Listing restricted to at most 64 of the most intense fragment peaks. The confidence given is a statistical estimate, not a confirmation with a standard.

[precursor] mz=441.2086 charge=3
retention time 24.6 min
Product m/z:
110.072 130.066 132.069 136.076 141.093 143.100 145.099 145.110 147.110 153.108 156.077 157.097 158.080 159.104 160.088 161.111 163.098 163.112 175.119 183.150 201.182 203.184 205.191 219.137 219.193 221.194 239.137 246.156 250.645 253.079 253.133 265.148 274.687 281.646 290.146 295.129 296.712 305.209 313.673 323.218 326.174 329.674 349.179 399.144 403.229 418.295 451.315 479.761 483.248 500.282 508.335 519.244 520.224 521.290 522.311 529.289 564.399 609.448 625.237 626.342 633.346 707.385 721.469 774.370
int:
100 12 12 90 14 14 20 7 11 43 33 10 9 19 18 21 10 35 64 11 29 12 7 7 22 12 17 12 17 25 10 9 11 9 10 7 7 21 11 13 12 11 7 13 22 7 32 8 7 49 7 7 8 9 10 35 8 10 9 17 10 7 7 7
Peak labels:
- 175.119: y1
- 529.289: y4
- 265.148: y4^2
- 626.342: y5
- 313.673: y5^2
- 399.144: b4
- 625.237: b6
- 110.072: immonium H
Best hit: HM(+15.99)GGPEAPPAWR - uncertain, 45% or something unlisted - uncertain, 55%
Measured neutral mass: 1320.604 Da

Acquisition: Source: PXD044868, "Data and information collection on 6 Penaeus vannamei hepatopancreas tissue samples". The sample comes from Penaeus vannamei. The sample: material: hepatopancreas; treatment: white spot syndrome virus infection; time: 12 h post infection. Enzyme used for proteolysis: trypsin. The instrument in this experiment was Q Exactive HF.